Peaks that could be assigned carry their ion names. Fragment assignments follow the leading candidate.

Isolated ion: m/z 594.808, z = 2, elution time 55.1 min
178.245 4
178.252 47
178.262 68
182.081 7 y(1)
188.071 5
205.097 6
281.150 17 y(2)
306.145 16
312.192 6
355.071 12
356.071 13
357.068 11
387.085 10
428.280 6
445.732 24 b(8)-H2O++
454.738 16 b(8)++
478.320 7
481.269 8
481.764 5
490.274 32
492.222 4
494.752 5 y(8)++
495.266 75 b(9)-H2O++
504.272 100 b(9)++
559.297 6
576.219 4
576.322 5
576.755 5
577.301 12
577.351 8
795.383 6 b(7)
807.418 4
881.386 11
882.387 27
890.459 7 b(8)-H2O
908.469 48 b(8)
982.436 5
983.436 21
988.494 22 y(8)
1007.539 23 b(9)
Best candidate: TVGSRM(ox)FLVY [0.90]
Formula: C54H85N13O15S | Theoretical neutral mass: 1187.6009 Da | Matched intensity: 49% | Bond coverage: 4 of 9 | Order not fixed by the main ion series: T1-V2, G3-F7

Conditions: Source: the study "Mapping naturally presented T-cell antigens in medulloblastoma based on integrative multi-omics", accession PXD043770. Material from Homo sapiens was analysed. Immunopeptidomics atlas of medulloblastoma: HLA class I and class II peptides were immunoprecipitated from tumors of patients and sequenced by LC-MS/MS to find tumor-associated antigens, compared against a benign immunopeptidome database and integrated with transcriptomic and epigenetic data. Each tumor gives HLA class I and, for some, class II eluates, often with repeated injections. Tissue lysed in CHAPS buffer; HLA-I (W6/32) and HLA-II (Tü39/L243) immunoaffinity purification, TFA elution, ultrafiltration; some ZipTip C18 desalted, others direct injection; label-free DDA on Orbitrap Fusion Lumos. Recorded for this sample: material: brain tumor tissue; clinical group: medulloblastoma; extract: HLA class I immunoprecipitation (W6/32). No protease digestion was performed before the peptides were measured. For these measurements the instrument was Orbitrap Fusion Lumos and fragmentation was done by CID.